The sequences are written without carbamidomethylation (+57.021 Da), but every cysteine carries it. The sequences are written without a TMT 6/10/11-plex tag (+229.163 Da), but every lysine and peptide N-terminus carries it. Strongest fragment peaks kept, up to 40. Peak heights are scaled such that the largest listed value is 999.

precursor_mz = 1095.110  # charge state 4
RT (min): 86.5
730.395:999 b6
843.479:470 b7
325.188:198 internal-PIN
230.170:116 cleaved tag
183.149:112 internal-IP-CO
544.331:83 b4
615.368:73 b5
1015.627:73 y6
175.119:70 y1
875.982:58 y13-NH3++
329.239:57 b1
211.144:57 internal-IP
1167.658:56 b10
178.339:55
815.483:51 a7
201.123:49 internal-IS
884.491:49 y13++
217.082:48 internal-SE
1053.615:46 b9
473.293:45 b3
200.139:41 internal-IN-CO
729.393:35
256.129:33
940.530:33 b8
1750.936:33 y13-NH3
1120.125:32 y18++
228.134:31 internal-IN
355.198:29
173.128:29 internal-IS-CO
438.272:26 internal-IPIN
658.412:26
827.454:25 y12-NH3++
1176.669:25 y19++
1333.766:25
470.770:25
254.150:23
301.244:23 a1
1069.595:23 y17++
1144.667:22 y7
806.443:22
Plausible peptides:
#1 VGSAADIPINISETDLSLLTATVVPPSGREEPCLLKR 90%
Mods: only the fixed ones | Calculated mass: 4376.4031 Da | Backbone bonds with an ion: 16 of 36 | Protein: Filamin-A (FLNA, P21333) | Species: Homo sapiens | Order not fixed by the main ion series: G2-S3, I11-L18, A21-V24, P25-E30, P32-K36

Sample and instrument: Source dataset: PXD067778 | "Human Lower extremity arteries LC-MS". The sample analysed here came from Homo sapiens. The study screens proteins in lower extremity arteries from patients with type 2 diabetes and from non-diabetic controls to find therapeutic targets for diabetic vascular complications. Three diabetic and three control artery samples, obtained at amputation, were labelled with a 6-plex TMT and measured together in repeated injections. Conditions of this sample: material: lower extremity artery. Enzymatic digestion was performed using trypsin. Instrument = TripleTOF 5600; fragmentation = HCD.